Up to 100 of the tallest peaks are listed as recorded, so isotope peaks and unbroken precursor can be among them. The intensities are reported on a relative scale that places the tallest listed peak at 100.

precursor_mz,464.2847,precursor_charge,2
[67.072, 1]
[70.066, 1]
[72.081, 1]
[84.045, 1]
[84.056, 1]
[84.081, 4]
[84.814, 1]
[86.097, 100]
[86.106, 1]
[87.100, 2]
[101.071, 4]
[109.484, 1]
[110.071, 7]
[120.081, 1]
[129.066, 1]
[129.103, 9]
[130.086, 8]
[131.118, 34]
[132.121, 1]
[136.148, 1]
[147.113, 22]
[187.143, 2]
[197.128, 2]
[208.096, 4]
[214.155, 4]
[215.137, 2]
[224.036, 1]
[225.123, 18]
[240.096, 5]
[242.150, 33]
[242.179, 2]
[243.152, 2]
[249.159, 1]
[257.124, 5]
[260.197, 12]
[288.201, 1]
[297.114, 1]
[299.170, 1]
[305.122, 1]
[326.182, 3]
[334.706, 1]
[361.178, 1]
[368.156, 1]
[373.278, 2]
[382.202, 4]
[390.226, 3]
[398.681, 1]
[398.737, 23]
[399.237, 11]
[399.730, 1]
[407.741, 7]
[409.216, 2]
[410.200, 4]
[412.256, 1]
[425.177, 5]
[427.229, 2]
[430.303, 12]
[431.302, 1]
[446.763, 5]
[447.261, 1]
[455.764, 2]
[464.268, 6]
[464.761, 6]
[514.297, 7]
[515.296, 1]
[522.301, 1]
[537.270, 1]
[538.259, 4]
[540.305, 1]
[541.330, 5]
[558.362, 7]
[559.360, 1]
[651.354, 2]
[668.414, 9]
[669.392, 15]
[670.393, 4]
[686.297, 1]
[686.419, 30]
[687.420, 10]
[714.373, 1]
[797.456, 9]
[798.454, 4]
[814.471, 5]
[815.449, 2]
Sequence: LQQQGLIK (0.99)
PTMs: none
Formula: C41H74N12O12
Calculated mass: 926.5549 Da
Error: -0.1 ppm
Matched intensity: 65%
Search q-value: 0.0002
Species: Psylliodes chrysocephalus
Order not fixed by the main ion series: none
Annotated peaks: 84.045 [Imm-Q-NH3], 84.081 [Imm-K-NH3], 86.097 [Imm-L/I], 87.100 [Imm-L/I isotope], 101.071 [Imm-Q], 129.103 [y1-H2O], 130.086 [y1-NH3], 147.113 [y1], 214.155 [a2], 225.123 [b2-NH3], 242.150 [b2], 243.152 [b2 isotope], 257.124 [int. QQ], 260.197 [y2], 299.170 [int. QGL], 373.278 [y3], 407.741 [y7++], 412.256 [int. QGLI], 427.229 [int. QQGL], 430.303 [y4], 431.302 [y4 isotope], 538.259 [b5-NH3], 541.330 [y5-NH3], 558.362 [y5], 669.392 [y6-NH3], 670.393 [y6-NH3 isotope], 686.419 [y6], 687.420 [y6 isotope], 797.456 [y7-NH3], 798.454 [y7-NH3 isotope], 814.471 [y7]

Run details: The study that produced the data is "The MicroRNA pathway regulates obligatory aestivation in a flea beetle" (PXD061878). The biological material was derived from Psylliodes chrysocephalus. The sample: material: whole body, adult females (pool of 4). The proteins underwent trypsin digestion. MS2 spectra: HCD, acquired on Q Exactive.